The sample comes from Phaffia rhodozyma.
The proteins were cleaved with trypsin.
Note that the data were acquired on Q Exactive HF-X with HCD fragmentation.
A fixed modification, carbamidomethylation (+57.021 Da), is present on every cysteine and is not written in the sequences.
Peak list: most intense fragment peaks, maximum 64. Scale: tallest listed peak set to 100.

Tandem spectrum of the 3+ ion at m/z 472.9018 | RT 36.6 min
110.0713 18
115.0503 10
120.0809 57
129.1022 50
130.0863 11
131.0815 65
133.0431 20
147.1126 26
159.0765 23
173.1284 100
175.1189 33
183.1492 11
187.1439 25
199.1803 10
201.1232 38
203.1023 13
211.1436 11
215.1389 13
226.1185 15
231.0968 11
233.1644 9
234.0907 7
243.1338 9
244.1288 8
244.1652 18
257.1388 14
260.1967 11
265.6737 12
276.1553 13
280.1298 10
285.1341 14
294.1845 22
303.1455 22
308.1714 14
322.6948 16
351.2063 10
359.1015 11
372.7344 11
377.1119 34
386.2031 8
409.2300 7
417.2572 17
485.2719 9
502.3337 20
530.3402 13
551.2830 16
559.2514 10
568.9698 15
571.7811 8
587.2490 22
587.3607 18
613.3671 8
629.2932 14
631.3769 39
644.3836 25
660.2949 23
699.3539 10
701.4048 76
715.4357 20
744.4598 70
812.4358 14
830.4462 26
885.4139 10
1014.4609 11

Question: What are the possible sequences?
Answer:
- CTDPLEGGGLK[GG]R (confidence 0.99)

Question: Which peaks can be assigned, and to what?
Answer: {"y6": 701.4048, "b3": 377.1119, "y1": 175.1189, "y7": 830.4462, "y5": 644.3836, "b5": 587.2490, "y4 2+": 294.1845, "a1": 133.0431, "y4": 587.3607, "y2": 417.2572, "y5 2+": 322.6948, "y7-H2O": 812.4358, "y3": 530.3402, "y3 2+": 265.6737, "b3-H2O": 359.1015, "y6 2+": 351.2063, "a5": 559.2514, "a2": 234.0907}